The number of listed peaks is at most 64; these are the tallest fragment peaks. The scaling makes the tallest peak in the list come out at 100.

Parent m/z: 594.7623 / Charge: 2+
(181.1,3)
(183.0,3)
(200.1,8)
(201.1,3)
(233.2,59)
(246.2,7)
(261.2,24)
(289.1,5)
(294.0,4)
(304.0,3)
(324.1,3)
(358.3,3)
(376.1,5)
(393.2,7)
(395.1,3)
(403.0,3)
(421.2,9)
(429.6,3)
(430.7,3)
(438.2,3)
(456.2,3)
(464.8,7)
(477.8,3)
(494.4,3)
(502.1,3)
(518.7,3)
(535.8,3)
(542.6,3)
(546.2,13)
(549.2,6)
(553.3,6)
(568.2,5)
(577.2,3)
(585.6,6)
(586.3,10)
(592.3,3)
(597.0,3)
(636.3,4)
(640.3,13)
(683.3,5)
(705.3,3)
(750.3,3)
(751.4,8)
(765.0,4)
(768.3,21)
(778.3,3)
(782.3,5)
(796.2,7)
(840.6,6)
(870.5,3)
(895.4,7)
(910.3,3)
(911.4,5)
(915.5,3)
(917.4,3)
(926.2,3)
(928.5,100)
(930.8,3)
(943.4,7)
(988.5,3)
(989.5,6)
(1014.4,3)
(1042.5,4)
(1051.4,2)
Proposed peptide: PYC[Carbamidomethyl]QSC[Carbamidomethyl]FVK
Probability: 99%
Modifications: carbamidomethylation on C3 and carbamidomethylation on C6; Calculated mass: 1187.5104 Da; Explained intensity: 65%; Bonds covered: 8 of 8; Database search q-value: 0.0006; Source protein: Paxillin (Pxn, Q8VI36); Residues: 580-588; Protein's organism: Mus musculus; Observed mass: 1187.510 Da
Peak identities:
| m/z | ion |
|---|---|
| 928.5 | y7 |
| 233.2 | a2 |
| 261.2 | b2 |
| 768.3 | y6 |
| 640.3 | y5 |
| 546.2 | y8++ |
| 421.2 | b3 |
| 751.4 | y6-NH3 |
| 943.4 | b7 |
| 246.2 | y2 |
| 796.2 | b6 |
| 553.3 | y4 |
| 549.2 | b4 |
| 911.4 | y7-NH3 |
| 636.3 | b5 |
| 1042.5 | b8 |
| 910.3 | y7-H2O |
| 778.3 | b6-H2O |
| 750.3 | y6-H2O |
| 1014.4 | a8 |
| 926.2 | b7-NH3 |

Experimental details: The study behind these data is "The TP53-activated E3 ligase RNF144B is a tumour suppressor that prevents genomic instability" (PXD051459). Source species: Mus musculus. The digest was prepared with trypsin. Instrument used: Orbitrap Eclipse. Fragmentation used: HCD. Fragment masses are of low resolution, good to about 0.5 m/z.